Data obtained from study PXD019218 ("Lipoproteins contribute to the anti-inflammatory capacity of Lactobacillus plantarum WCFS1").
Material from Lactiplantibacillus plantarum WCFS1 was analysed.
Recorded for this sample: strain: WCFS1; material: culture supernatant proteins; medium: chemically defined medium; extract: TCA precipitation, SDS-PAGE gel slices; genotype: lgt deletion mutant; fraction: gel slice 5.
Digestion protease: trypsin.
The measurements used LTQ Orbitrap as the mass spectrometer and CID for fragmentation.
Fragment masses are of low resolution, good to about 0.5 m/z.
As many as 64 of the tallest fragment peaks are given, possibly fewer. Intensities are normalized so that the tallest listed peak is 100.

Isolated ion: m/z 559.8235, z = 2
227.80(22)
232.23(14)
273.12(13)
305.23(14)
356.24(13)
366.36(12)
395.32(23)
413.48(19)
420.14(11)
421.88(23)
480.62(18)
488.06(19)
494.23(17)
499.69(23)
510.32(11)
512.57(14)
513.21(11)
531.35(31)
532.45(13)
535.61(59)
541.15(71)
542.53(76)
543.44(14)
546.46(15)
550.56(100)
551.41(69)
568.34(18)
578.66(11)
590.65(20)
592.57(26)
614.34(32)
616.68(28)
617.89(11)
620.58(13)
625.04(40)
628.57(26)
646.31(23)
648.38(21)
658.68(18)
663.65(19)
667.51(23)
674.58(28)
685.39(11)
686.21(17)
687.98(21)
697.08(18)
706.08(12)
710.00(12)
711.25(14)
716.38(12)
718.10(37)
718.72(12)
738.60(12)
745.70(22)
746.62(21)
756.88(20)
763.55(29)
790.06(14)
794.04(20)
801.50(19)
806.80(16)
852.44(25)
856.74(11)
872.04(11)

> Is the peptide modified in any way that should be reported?
Modifications to report: none.

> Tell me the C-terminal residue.
Arginine (R)

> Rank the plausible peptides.
- NLQLVGVGYR [0.90]

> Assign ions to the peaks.
395.32 -> y3 +GYR; 763.55 -> y7; 356.24 -> b3 +NLQ; 568.34 -> b5 +LV

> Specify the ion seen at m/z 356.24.
m/z 356.24: b3, the first 3 residues (NLQ), charge 1+.

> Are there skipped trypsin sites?
None.